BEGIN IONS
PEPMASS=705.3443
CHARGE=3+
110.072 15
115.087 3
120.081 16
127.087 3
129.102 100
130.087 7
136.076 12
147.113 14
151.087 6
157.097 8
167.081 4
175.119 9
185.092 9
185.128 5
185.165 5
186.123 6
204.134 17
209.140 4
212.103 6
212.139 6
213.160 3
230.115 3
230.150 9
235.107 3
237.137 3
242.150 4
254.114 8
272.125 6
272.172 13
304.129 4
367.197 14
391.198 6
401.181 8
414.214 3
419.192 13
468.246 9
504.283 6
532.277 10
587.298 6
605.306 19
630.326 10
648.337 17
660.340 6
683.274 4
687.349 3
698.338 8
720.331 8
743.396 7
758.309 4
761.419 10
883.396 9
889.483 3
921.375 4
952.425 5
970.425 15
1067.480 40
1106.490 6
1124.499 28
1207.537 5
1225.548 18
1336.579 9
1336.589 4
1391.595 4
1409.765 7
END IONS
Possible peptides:
#1 KTPSSFLQTGPSYDHTYGK [99%]
PTMs: none
Formula: C95H140N24O31
Theoretical neutral mass: 2113.0116 Da
Precursor error: -0.3 ppm
Intensity explained: 80%
Backbone bonds with an ion: 14 of 18
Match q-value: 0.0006
Residues the ladder does not order: K1-T2, P3-F6
Marked peaks: 110.072 is imm(H), 120.081 is imm(F), 129.102 is y1-H2O+, 130.087 is y1-NH3+, 136.076 is imm(Y), 147.113 is y1+, 157.097 is int(PS-CO), 167.081 is int(PS-H2O), 185.092 is int(PS), 186.123 is y2-H2O+, 204.134 is y2+, 212.103 is int(QT-H2O), 212.139 is b2-H2O+, 230.115 is int(QT), 230.150 is b2+, 235.107 is int(SF), 242.150 is int(LQ), 254.114 is int(PSS-H2O), 272.125 is int(PSS), 367.197 is y3+, 419.192 is int(PSSF), 468.246 is y4+, 532.277 is int(PSSFL), 587.298 is y5-H2O+, 605.306 is y5+, 630.326 is b6-H2O+, 648.337 is b6+, 660.340 is int(PSSFLQ), 720.331 is y6+, 761.419 is b7+, 883.396 is y7+, 889.483 is b8+, 952.425 is y8-H2O+, 970.425 is y8+, 1067.480 is y9+, 1106.490 is y10-H2O+, 1124.499 is y10+, 1207.537 is y11-H2O+, 1225.548 is y11+, 1336.579 is y12-NH3+

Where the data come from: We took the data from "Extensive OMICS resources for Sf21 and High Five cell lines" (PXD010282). Organisms in this study: Spodoptera frugiperda and Trichoplusia ni. Sample conditions: strain: Sf21; material: cells; extract: tryptic peptides, high pH reversed-phase prefractionated; method: MaxQuant Andromeda peak list, HCD FTMS. The protease used was trypsin. Note that fragments of known charge are reported as if singly charged.